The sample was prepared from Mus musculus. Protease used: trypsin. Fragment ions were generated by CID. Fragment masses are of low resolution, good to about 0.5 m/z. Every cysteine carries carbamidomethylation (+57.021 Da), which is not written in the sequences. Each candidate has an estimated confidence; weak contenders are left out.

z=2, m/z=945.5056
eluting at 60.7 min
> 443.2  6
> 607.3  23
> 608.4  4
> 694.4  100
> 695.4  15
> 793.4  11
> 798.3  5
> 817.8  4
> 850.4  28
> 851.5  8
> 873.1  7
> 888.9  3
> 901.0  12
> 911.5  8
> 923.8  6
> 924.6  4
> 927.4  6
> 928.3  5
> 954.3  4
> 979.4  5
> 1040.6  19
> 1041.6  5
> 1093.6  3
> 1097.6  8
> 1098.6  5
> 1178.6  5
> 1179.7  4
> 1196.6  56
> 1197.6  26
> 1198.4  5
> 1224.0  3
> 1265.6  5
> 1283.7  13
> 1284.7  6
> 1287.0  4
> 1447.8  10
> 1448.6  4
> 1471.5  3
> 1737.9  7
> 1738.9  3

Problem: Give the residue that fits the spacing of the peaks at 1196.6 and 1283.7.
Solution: The spacing comes out at 87.1. That corresponds to serine (S), residue mass 87.0.

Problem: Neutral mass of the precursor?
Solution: 1888.997 Da = 2 × (m/z − 1.00728).

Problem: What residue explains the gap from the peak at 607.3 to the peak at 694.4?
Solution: The residue mass of serine (S) is 87.0, which matches the gap of 87.1.

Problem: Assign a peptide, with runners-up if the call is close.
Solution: LVVLDEELEGVSPDELK[+6.0201]
ID confidence: 0.99
Other contenders: -

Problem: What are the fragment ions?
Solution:
m/z 694.4: y6
m/z 1196.6: b11
m/z 850.4: y8
m/z 1197.6: b11 M+1
m/z 607.3: y5
m/z 1040.6: b9
m/z 695.4: y6 M+1
m/z 1283.7: b12
m/z 793.4: y7
m/z 1447.8: y13-H2O
m/z 1097.6: b10
m/z 911.5: b8
m/z 851.5: y8 M+1
m/z 1737.9: b16
m/z 1284.7: b12 M+1
m/z 979.4: y9
m/z 1265.6: b12-H2O
m/z 1178.6: b11-H2O
m/z 1098.6: b10 M+1
m/z 1041.6: b9 M+1
m/z 608.4: y5 M+1
m/z 1179.7: b11-H2O M+1
m/z 888.9: y16++
m/z 1738.9: b16 M+1